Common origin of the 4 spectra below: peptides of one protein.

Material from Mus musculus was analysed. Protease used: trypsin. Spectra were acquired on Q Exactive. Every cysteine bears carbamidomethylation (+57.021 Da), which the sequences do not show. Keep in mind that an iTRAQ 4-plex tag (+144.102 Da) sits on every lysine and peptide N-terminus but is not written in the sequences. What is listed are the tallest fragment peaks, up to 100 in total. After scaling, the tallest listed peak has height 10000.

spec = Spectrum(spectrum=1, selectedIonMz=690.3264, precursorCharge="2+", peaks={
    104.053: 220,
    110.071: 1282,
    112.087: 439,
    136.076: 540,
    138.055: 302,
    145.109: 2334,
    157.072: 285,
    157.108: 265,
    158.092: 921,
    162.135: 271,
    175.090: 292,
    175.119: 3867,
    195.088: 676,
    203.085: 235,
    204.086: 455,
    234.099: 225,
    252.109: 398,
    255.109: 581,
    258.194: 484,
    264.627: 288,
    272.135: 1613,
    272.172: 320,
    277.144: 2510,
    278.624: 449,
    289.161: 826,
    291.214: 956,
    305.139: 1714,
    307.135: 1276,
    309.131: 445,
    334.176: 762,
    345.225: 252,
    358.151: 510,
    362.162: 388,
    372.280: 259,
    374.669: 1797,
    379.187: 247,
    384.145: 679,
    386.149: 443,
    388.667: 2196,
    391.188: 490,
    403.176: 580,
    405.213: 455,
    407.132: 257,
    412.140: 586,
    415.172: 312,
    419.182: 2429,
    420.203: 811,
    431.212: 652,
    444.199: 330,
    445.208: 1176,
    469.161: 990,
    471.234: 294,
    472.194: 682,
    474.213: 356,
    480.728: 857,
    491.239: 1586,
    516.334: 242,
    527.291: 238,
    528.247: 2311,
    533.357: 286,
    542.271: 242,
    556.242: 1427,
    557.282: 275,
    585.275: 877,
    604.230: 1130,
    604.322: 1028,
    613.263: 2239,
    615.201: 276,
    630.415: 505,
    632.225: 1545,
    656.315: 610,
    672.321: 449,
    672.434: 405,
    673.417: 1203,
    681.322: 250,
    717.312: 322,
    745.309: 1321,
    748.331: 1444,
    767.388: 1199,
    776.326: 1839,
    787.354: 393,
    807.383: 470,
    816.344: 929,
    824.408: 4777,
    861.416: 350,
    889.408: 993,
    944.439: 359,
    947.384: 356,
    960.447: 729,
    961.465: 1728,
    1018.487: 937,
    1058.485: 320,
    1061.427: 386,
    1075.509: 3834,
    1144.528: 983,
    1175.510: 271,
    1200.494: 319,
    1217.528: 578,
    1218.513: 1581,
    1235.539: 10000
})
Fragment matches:
y1 175.12
y2 289.16
y3 420.20
y4 491.24
y5 604.32
y6 767.39
y7 824.41
y8 961.47
y9 1018.49
y10 1075.51
b1 305.14
b2 362.16
b3 419.18
b4 556.24
b5 613.26
b5^2 307.14
b6 776.33
b6^2 388.67
b7 889.41
b7^2 445.21
b8 960.45
b8^2 480.73
y1-H2O 157.11
y1-NH3 158.09
y2-NH3 272.14
y3-NH3 403.18
y4-NH3 474.21
y7-NH3 807.38
y8-NH3 944.44
y10-NH3 1058.49
a1 277.14
a3 391.19
a4 528.25
a6 748.33
a7 861.42
prec-H2O^2 681.32
AM-CO internal 175.09
GH internal 195.09
AM internal 203.09
GGH internal 252.11
GGHG internal 309.13
GYL internal 334.18
HGY internal 358.15
GYLA internal 405.21
GHGY internal 415.17
HGYL internal 471.23
immonium M 104.05
immonium H 110.07
immonium R-NH3 112.09
immonium Y 136.08
whole tag 145.11
Peptide call: CGGHGYLAMNR (confidence 99%)

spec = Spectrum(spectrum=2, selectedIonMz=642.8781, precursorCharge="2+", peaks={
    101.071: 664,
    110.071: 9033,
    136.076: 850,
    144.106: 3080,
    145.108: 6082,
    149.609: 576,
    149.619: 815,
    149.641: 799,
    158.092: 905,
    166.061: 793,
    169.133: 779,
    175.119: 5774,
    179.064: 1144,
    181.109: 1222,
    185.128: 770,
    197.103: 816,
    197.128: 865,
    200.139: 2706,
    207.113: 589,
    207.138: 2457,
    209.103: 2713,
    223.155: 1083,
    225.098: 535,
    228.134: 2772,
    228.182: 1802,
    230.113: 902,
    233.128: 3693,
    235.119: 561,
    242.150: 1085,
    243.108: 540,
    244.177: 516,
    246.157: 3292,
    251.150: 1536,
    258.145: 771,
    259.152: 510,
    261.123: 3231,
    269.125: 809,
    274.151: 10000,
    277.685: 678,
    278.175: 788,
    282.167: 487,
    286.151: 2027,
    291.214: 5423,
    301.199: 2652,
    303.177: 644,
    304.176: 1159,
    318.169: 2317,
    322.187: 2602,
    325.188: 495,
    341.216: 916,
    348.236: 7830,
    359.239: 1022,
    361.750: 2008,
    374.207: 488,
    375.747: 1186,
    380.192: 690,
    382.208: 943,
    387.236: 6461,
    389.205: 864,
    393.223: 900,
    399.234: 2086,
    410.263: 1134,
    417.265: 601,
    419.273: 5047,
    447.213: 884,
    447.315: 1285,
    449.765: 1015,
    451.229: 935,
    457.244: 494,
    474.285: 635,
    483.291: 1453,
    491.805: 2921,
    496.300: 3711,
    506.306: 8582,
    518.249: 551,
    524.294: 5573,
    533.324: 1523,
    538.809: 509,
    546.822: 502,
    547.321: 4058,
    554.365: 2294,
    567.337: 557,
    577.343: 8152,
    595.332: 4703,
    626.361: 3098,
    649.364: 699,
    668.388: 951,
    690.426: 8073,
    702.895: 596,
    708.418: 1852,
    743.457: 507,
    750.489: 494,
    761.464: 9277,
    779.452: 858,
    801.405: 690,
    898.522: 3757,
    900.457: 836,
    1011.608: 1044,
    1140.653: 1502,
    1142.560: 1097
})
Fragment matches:
y1 291.21
y2 348.24
y3 419.27
y4 506.31
y5 577.34
y6 690.43
y7 761.46
y8 898.52
y8^2 449.77
y9 1011.61
b1 274.15
b2 387.24
b3 524.29
b4 595.33
b5 708.42
b6 779.45
y7-H2O 743.46
a1 246.16
a2 359.24
a3 496.30
a4 567.34
HA-CO internal 181.11
AL internal 185.13
HA internal 209.10
IH-CO internal 223.16
ASA internal 230.11
IH internal 251.15
IHA internal 322.19
HALA internal 393.22
immonium H 110.07
whole tag 145.11
Peptide call: EIHALASAGK (confidence 99%)

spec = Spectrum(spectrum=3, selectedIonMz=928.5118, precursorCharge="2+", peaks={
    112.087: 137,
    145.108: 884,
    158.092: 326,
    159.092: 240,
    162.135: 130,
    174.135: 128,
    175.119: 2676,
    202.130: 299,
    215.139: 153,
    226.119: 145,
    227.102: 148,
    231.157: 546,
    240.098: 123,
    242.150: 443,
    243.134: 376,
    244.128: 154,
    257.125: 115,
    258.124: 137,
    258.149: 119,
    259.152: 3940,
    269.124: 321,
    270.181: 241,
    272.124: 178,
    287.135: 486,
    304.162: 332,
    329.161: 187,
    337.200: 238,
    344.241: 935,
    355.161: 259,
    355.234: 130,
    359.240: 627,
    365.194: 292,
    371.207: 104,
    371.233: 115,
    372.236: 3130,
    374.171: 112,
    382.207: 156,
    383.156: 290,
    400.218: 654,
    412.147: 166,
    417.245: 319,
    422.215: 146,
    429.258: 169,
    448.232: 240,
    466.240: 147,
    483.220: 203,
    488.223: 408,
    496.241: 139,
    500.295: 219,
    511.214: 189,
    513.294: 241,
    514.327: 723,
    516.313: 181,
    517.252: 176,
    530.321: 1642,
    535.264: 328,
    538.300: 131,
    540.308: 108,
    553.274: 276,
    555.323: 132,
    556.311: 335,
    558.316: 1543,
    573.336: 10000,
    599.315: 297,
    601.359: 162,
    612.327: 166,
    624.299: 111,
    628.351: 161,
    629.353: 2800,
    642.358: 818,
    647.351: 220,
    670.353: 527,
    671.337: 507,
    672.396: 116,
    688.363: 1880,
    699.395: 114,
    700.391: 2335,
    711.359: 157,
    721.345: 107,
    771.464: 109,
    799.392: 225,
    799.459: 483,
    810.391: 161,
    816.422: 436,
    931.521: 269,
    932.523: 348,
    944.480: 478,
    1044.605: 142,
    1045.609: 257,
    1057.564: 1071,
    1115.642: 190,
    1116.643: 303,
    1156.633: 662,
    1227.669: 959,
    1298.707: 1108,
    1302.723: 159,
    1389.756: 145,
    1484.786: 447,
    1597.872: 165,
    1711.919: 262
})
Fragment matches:
y1 175.12
y2 304.16
y3 417.25
y4 516.31
y5 573.34
y6 688.36
y7 816.42
y8 944.48
y9 1057.56
y10 1156.63
y11 1227.67
y12 1298.71
y13 1484.79
y14 1597.87
b1 259.15
b2 372.24
b3 558.32
b4 629.35
b5 700.39
b6 799.46
y1-NH3 158.09
y2-NH3 287.14
y3-NH3 400.22
y5-H2O 555.32
y5-NH3 556.31
y6-H2O 670.35
y6-NH3 671.34
y7-NH3 799.39
b3-H2O 540.31
b4-NH3 612.33
a1 231.16
a2 344.24
a3 530.32
a4 601.36
a5 672.40
a6 771.46
LE-CO internal 215.14
LQ internal 242.15
LE internal 243.13
QQ internal 257.13
WA internal 258.12
GVL internal 270.18
N[+0.9840]GV internal 272.12
WAA internal 329.16
AAVL internal 355.23
LWA internal 371.21
immonium R-NH3 112.09
immonium W 159.09
whole tag 145.11
Peptide call: NLWAAVLQQN[+0.9840]GVLER (confidence 99%)

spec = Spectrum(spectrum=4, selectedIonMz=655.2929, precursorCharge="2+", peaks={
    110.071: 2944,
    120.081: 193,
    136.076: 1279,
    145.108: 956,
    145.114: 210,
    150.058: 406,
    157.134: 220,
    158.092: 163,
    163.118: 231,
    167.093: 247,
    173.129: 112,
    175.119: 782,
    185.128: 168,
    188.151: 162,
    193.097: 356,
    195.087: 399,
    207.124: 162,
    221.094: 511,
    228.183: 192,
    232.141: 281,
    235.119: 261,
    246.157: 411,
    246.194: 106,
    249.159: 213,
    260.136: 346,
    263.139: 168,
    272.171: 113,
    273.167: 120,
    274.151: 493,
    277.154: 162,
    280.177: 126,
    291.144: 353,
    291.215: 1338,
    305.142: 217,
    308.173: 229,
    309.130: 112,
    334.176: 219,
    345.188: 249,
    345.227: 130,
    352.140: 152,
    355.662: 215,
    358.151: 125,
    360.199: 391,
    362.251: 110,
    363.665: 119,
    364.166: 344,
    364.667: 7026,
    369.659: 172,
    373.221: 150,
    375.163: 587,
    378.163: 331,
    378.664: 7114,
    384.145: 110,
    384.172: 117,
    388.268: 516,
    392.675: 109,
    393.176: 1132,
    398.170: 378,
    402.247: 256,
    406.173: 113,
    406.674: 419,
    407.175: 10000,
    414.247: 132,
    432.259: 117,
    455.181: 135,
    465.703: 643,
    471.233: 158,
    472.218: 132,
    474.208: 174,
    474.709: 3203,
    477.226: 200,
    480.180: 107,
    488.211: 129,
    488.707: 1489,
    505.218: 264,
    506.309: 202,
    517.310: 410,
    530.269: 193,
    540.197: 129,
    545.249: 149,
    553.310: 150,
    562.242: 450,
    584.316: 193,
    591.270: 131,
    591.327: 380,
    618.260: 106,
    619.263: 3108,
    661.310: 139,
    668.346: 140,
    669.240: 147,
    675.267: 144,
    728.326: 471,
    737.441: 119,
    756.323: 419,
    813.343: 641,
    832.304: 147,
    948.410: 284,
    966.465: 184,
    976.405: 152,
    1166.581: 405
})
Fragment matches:
y1 150.06
y2 221.09
y3 334.18
b1 274.15
b2 345.19
b3 505.22
b4 562.24
b5 619.26
b6 756.32
b6^2 378.66
b7 813.34
b7^2 407.18
b8 976.41
b8^2 488.71
b9^2 545.25
b6-H2O^2 369.66
b7-H2O^2 398.17
a1 246.16
a3 477.23
a5 591.27
a6 728.33
a8 948.41
LA-CO internal 157.13
GH-CO internal 167.09
LA internal 185.13
GH internal 195.09
YL-CO internal 249.16
YL internal 277.15
GGHG internal 309.13
HGY internal 358.15
HGYL internal 471.23
immonium H 110.07
immonium Y 136.08
whole tag 145.11
Peptide call: EACGGHGYLAM (confidence 99%)

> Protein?
Peroxisomal acyl-coenzyme A oxidase 3 (Acox3, Q9EPL9).

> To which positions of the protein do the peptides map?
EIHALASAGK (399-408), EACGGHGYLAM (424-434), CGGHGYLAMNR (426-436), NLWAAVLQQNGVLER (665-679).

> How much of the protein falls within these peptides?
The covered part amounts to 38 of 700 residues (5%).